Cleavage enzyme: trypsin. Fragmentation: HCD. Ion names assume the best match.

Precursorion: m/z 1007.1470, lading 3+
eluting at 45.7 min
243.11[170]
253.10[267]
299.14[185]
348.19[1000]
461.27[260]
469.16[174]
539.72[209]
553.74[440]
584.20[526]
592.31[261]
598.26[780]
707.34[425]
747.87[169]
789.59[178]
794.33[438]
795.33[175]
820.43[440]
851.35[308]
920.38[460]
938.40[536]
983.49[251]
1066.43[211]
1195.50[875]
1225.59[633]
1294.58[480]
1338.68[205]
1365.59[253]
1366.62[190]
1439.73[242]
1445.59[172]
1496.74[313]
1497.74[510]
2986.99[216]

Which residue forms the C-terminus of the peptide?
Lysine, i.e. K.

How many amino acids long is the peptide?
Its length is 28 residues.

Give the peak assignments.
- 348.19: y3
- 461.27: y4
- 592.31: y5
- 707.34: y6
- 820.43: y7
- 983.49: y8
- 1225.59: y10
- 1338.68: y11
- 1439.73: y12
- 1496.74: y13
- 253.10: b2
- 584.20: b5
- 794.33: b7
- 851.35: b8
- 938.40: b9
- 1195.50: b11
- 598.26: b11^2
- 1294.58: b12
- 920.38: b9-H2O
- 553.74: b10-H2O^2
- 243.11: NQ internal
- 1497.74: y13+i

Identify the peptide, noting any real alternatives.
HDSEDPLGSWAVASAGTLNQYIDMISNK - 99%